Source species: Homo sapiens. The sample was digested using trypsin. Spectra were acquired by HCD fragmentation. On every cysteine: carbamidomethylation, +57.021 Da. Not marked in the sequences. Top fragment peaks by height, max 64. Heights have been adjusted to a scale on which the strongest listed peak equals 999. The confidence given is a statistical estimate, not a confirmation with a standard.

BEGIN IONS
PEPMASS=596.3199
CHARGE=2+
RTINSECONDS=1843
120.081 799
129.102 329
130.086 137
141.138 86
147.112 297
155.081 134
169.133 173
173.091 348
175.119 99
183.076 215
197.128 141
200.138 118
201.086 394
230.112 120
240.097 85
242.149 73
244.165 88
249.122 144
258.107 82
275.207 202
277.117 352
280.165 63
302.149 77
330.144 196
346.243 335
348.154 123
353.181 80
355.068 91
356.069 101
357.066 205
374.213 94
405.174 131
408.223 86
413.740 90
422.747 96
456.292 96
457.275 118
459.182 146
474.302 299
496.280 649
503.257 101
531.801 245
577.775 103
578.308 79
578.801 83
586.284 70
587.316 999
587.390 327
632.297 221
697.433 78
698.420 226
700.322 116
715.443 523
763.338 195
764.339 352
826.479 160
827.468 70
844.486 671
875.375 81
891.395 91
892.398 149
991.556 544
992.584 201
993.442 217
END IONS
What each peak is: {"F immonium": 120.081, "y1-H2O": 129.102, "y1-NH3": 130.086, "y1": 147.112, "a2": 173.091, "b2-H2O": 183.076, "int(AK)": 200.138, "b2": 201.086, "int(EQ-CO)": 230.112, "int(EQ-H2O)": 240.097, "int(QL)": 242.149, "int(FE-CO)": 249.122, "int(EQ)": 258.107, "y2": 275.207, "int(FE)": 277.117, "b3-H2O": 330.144, "y3": 346.243, "b3": 348.154, "int(FEQ)": 405.174, "y7-H2O++": 413.740, "y7++": 422.747, "y4-H2O": 456.292, "y4-NH3": 457.275, "b4-H2O": 459.182, "y4": 474.302, "y8++": 496.280, "y9++": 531.801, "parent-H2O++": 587.316, "y5": 587.390, "y6-NH3": 698.420, "b6-H2O": 700.322, "y6": 715.443, "y7-H2O": 826.479, "y7": 844.486, "y8": 991.556}
Possible peptides:
  EAFEQLQAKK	high
Mods: none
Formula: C53H86N14O17
Calculated monoisotopic mass: 1190.6295 Da
Mass error: -3.6 ppm
Explained intensity: 73%
Cleavages seen: 9 of 9